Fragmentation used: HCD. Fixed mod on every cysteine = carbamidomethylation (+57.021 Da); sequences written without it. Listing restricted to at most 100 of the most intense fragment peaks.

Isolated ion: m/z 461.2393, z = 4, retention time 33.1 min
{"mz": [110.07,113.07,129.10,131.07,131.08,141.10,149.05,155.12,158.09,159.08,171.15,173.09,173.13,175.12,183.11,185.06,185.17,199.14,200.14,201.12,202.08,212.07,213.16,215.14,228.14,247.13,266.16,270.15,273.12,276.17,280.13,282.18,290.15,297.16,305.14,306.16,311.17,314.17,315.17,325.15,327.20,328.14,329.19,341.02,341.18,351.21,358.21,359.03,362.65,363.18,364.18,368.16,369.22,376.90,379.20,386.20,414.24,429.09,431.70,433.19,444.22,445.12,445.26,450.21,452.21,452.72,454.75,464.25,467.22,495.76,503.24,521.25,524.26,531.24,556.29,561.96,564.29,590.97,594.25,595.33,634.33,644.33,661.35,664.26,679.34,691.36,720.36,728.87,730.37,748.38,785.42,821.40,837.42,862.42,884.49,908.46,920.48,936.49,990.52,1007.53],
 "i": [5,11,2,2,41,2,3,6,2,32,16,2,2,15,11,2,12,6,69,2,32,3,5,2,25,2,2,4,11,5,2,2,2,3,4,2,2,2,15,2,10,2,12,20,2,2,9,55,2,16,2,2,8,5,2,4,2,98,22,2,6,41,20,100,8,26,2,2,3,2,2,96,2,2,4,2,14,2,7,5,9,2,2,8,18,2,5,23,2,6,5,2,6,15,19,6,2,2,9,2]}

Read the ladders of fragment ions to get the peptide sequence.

The 4+ precursor ion, m/z 461.2393, has neutral mass 1840.928 Da.

y series read C-terminus first; origin at water plus a proton (19.018):
y1 175.12: +156.10 = R
y2 306.16: +131.04 = M
y3 363.18: +57.02 = G
y4 450.21: +87.03 = S
y5 521.25: +71.04 = A
y6 634.33: +113.08 = L/I
y7 748.38: +114.05 = N
y8 862.42: +114.04 = N
y9 990.52: +128.10 = K
The last y ion falls 851.42 short of MH+, which corresponds to unidentified residues

b ladder, read from the N-terminal end, beginning with a proton (1.007):
b2 159.08: +158.07 = possibly A + S, or G + T
b3 273.12: +114.04 = N
b4 386.20: +113.08 = L/I

Across the two ladders, b 386.20 to the complement of y 990.52: 466.22 = unidentified residues

That gives {158.07}NL{466.22}KNNLASGMR; these steps do not settle the rest. L stands for leucine or isoleucine, which have the same mass.

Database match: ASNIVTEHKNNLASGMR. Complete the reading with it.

The gap of 158.07 is AS, calculated 158.069.
The gap of 466.22 is VTEH, calculated 466.218.
Peptide mass: 1840.921 Da (calculated).

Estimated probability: 0.99
Peak assignments: 175.12 -> y1, 306.16 -> y2, 363.18 -> y3, 450.21 -> y4, 521.25 -> y5, 634.33 -> y6, 748.38 -> y7, 862.42 -> y8, 990.52 -> y9, 495.76 -> y9(2+), 564.29 -> y10(2+), 679.34 -> y12(2+), 728.87 -> y13(2+), 785.42 -> y14(2+), 561.96 -> y15(3+), 590.97 -> y16(3+), 159.08 -> b2, 273.12 -> b3, 386.20 -> b4, 661.35 -> b12(2+), 158.09 -> y1-NH3, 433.19 -> y4-NH3, 503.24 -> y5-H2O, 730.37 -> y7-H2O, 720.36 -> y13-NH3(2+), 131.08 -> a2, 358.21 -> a4, 297.16 -> internal SNI-H2O, 315.17 -> internal SNI, 327.20 -> internal NIV, 368.16 -> internal TEH, 414.24 -> internal SNIV, 467.22 -> internal VTEH, 110.07 -> imm(H)